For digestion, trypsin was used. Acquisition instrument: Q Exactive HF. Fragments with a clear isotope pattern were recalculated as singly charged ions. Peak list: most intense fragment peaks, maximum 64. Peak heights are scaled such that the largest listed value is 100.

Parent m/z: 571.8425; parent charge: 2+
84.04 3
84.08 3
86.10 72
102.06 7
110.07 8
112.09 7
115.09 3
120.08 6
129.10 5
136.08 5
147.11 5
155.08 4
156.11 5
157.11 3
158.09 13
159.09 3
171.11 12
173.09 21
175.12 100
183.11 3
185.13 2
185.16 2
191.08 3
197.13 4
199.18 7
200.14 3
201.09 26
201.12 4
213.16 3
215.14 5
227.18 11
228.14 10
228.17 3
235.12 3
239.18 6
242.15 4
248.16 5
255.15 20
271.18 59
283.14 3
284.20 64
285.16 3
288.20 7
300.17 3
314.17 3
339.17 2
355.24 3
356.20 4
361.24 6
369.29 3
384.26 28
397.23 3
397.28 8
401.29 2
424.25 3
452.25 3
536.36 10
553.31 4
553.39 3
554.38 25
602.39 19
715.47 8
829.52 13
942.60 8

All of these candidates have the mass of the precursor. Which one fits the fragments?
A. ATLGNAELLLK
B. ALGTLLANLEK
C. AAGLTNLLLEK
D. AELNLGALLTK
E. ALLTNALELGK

Choice D, AELNLGALLTK. Count the b and y ions that match: 2 for A, 3 for B, 1 for C, 9 for D and 2 for E.

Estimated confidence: very strong
Marked peaks: 147.11 is y1, 248.16 is y2, 361.24 is y3, 602.39 is y6, 715.47 is y7, 829.52 is y8, 942.60 is y9, 201.09 is b2, 314.17 is b3, 129.10 is y1-H2O, 173.09 is a2, 242.15 is internal LGA, 285.16 is internal NLG, 355.24 is internal LGAL, 356.20 is internal NLGA, 84.04 is E-H2O immonium, 84.08 is K-NH3 immonium, 86.10 is L/I immonium, 102.06 is E immonium